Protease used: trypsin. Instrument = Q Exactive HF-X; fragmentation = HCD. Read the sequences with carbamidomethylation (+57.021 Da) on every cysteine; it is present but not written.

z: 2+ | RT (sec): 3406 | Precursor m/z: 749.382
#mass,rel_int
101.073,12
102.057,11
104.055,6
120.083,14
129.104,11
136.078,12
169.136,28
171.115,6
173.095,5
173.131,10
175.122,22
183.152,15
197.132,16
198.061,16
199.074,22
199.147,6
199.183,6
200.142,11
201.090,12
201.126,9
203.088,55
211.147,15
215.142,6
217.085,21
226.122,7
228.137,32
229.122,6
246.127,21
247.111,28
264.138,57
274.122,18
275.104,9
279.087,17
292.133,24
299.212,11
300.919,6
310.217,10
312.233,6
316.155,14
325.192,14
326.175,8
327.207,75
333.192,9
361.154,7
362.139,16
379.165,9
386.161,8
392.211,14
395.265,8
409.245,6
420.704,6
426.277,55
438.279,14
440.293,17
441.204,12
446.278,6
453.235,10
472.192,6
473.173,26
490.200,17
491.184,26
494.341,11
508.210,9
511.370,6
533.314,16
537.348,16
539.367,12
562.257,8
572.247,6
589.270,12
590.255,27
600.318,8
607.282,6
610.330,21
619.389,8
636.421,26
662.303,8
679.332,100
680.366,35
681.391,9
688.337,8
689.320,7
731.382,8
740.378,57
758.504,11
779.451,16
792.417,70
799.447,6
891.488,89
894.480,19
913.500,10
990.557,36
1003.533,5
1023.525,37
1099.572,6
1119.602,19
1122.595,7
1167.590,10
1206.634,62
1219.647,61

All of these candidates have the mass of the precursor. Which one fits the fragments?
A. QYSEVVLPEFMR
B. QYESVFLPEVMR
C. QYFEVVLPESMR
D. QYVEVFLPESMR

The peptide is QYSEVVLPEFMR (A). Ion types: b and y; matched: 12 for A, 7 for B, 3 for C and 3 for D.

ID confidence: 99%
Peaks accounted for:
679.332,y5
891.488,y7
792.417,y6
1206.634,y10
264.138,a2
740.378,precursor-18^2
990.557,y8
590.255,b5-17
491.184,b4-17
292.133,b2
175.122,y1
199.074,int. SE-18
217.085,int. SE
1119.602,y9
274.122,b2-18
490.200,b4-18
362.139,b3-17
211.147,int. LP
183.152,int. LP-28
316.155,int. SEV
120.083,F immonium
589.270,b5-18
101.073,a1
136.078,Y immonium
102.057,E immonium
453.235,y3
310.217,int. VLP
379.165,b3
508.210,b4
201.126,int. EV-28
275.104,b2-17
662.303,y5-17
688.337,b6-18
361.154,b3-18
689.320,b6-17
312.233,int. VVL
199.147,int. VV
607.282,b5
229.122,int. EV
104.055,M immonium